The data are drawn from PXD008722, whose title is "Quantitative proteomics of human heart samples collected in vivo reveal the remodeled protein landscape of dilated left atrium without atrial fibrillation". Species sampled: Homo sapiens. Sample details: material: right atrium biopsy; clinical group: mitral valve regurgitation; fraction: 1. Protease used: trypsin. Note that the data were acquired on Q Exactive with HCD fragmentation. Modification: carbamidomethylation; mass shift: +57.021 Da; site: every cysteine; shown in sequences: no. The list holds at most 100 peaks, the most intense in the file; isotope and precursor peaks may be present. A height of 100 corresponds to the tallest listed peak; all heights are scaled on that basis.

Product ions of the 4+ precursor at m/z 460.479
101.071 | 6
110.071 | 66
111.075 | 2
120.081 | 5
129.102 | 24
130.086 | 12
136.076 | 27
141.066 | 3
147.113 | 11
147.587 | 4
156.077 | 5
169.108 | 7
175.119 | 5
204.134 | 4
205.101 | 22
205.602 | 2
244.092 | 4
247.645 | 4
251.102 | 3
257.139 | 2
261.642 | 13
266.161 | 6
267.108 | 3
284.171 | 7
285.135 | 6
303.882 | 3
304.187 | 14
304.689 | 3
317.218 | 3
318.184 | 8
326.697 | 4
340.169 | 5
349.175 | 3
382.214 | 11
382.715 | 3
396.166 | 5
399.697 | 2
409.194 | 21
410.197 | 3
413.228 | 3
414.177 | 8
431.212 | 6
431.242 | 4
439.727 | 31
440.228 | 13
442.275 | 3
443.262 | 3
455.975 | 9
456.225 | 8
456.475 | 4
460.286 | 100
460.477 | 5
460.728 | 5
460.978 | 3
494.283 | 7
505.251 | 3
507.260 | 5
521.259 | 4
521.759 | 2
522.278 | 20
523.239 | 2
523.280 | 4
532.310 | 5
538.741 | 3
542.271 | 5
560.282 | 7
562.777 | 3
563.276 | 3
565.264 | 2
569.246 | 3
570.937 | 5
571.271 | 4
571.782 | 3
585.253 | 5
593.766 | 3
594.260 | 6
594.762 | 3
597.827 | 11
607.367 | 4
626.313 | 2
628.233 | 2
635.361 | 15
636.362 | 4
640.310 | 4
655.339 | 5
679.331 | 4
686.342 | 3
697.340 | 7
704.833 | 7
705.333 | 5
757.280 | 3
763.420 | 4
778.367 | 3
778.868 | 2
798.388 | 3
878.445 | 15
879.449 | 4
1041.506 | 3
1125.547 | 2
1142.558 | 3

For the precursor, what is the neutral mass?
Applying (m/z − 1.00728) × 4 yields 1837.887 Da.

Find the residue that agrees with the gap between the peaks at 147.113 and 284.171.
Taking the difference yields 137.058, in agreement with histidine (H), residue mass 137.059.

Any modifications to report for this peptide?
No, there is none to report.

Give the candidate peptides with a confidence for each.
- HRDILQDYTHEFHK: secure, 99%

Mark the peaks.
y1	147.113
y2	284.171
y3	431.242
y4	560.282
y5	697.340
y5(2+)	349.175
y6	798.388
y6(2+)	399.697
y8(2+)	538.741
b2(2+)	147.587
b3	409.194
b3(2+)	205.101
b4	522.278
b4(2+)	261.642
b5	635.361
b5(2+)	318.184
b6	763.420
b6(2+)	382.214
b7	878.445
b7(2+)	439.727
b8	1041.506
b8(2+)	521.259
b9	1142.558
b9(2+)	571.782
b10(2+)	640.310
b11(2+)	704.833
b12(2+)	778.367
y1-18	129.102
y1-17	130.086
y2-18	266.161
y3-18	413.228
y4-18	542.271
y5-18	679.331
y5-18(2+)	340.169
y9-18(2+)	593.766
y9-17(2+)	594.260
b4-17	505.251
b7-17(2+)	431.212
b9-18(2+)	562.777
a4	494.283
a5	607.367
precursor-18(4+)	455.975
precursor-17(4+)	456.225
precursor(4+)	460.477
int QD	244.092
int FH-28	257.139
int HE	267.108
int FH	285.135
int HEF-18	396.166
int HEF	414.177
imm Q	101.071
imm H	110.071
imm F	120.081
imm Y	136.076
imm H iso1	111.075
b3(2+) iso1	205.602
b6(2+) iso1	382.715
b3 iso1	410.197
b7(2+) iso1	440.228
precursor-17(4+) iso1	456.475
precursor(4+) iso1	460.728
precursor(4+) iso2	460.978
b8(2+) iso1	521.759
b4 iso1	523.280
b9-18(2+) iso1	563.276
y9-17(2+) iso1	594.762
b5 iso1	636.362
b11(2+) iso1	705.333
b12(2+) iso1	778.868
b7 iso1	879.449

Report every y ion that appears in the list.
y1, y2, y3, y4, y5, y6 and y8.

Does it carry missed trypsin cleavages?
The number of missed sites is 1: after R2.

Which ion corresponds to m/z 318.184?
The peak at m/z 318.184 belongs to b5(2+), i.e. the first 5 residues (HRDIL), charge 2+.

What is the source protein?
Golgi SNAP receptor complex member 1 (GOSR1, O95249), residues 111 to 124.